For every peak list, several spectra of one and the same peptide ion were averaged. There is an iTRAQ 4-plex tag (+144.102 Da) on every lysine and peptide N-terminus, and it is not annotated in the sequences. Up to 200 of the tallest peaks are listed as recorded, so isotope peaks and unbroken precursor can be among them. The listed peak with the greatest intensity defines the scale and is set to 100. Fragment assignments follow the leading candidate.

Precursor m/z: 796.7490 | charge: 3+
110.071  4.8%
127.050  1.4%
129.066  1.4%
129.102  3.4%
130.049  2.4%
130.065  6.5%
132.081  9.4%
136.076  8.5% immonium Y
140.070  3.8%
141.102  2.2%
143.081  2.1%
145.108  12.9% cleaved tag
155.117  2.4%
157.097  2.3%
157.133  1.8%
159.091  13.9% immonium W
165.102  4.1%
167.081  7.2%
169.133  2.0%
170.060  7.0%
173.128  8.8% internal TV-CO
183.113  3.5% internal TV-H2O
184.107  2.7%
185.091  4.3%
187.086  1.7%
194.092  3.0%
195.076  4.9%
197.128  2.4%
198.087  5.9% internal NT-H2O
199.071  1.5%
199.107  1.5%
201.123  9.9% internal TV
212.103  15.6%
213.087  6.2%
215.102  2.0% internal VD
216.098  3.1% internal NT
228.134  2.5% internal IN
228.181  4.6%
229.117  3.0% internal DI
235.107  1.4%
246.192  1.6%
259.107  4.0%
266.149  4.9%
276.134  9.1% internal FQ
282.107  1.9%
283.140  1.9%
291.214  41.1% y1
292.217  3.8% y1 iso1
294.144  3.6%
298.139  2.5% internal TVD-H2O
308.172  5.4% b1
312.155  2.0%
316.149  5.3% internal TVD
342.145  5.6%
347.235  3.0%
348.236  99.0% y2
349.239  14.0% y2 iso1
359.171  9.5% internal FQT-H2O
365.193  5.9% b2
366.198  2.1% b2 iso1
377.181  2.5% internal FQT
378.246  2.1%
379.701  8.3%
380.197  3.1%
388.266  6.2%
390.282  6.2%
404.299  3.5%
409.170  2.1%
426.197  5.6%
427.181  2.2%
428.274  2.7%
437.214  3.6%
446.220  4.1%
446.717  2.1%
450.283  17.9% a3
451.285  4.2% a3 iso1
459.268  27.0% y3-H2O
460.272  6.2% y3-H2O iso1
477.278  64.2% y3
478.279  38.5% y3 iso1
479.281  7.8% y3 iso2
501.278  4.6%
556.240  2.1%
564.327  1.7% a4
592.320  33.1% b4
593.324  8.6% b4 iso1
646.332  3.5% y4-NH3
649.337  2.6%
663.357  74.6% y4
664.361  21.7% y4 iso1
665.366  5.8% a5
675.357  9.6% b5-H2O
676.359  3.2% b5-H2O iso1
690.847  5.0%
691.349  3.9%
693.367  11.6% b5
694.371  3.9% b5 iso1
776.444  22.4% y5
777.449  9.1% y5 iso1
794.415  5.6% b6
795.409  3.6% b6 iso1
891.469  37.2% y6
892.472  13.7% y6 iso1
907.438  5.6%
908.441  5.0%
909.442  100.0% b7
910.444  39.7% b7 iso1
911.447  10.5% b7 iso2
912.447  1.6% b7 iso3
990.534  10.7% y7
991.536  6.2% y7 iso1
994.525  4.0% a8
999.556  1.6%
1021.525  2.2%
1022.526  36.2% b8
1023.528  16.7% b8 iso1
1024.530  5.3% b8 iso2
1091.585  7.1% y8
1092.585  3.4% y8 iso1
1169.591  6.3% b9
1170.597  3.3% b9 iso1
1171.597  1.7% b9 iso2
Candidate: YGINTTDIFQTVDLWEGK
Estimated probability: 0.99
Runners-up: nothing close
PTMs: only the fixed ones
Calculated monoisotopic mass: 2387.2253 Da
Bonds covered: 16 of 17
Residues the ladder does not order: I3-N4

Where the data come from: The analysed material came from Plasmodium falciparum. These are HCD spectra.